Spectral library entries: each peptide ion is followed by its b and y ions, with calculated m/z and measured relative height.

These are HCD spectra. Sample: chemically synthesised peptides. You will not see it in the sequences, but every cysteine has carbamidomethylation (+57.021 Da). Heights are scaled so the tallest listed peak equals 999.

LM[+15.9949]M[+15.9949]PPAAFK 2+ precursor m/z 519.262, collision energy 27
147.113 80 y1
261.127 589 b2
294.181 80 y2
365.218 50 y3
389.202 80 y7++
408.162 170 b3
462.720 509 y8++
533.308 120 y5
630.361 999 y6
673.305 30 b6
744.342 40 b7
777.396 839 y7
891.410 30 b8
924.432 50 y8

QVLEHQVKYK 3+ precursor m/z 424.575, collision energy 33
147.113 999 y1
228.134 119 b2
310.176 833 y2
401.732 880 y6++
438.271 428 y3
466.253 309 y7++
470.261 48 b4
522.795 523 y8++
537.340 380 y4
563.306 119 b9++
607.320 285 b5
665.398 357 y5
802.457 238 y6
931.500 71 y7

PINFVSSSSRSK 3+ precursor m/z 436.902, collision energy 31
147.113 20 y1
211.144 140 b2
234.145 10 y2
282.659 40 y5++
325.187 410 b3
326.175 110 y6++
369.691 140 y7++
390.246 20 y3
419.225 50 y8++
472.255 470 b4
477.278 130 y4
492.759 60 y9++
549.781 160 y10++
564.310 310 y5
571.324 50 b5
606.323 100 y11++
651.342 430 y6
738.374 999 y7
837.442 230 y8
984.511 40 y9

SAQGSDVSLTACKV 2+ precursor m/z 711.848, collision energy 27
159.076 290 b2
246.181 260 y2
287.135 200 b3
344.156 110 b4
406.212 310 y3
431.188 60 b5
477.249 340 y4
546.215 90 b6
578.297 500 y5
632.814 509 y12++
645.284 100 b7
668.332 60 y13++
691.381 230 y6
732.316 40 b8
778.413 659 y7
845.400 40 b9
877.481 200 y8
946.448 50 b10
992.508 270 y9
1079.540 280 y10
1136.562 999 y11
1264.620 90 y12

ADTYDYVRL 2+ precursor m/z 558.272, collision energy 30
132.102 20 y1
187.071 260 b2
288.119 210 b3
288.203 140 y2
387.271 130 y3
414.716 50 y6++
465.240 20 y7++
550.335 390 y4
665.362 999 y5
828.425 500 y6
929.473 310 y7
1044.500 50 y8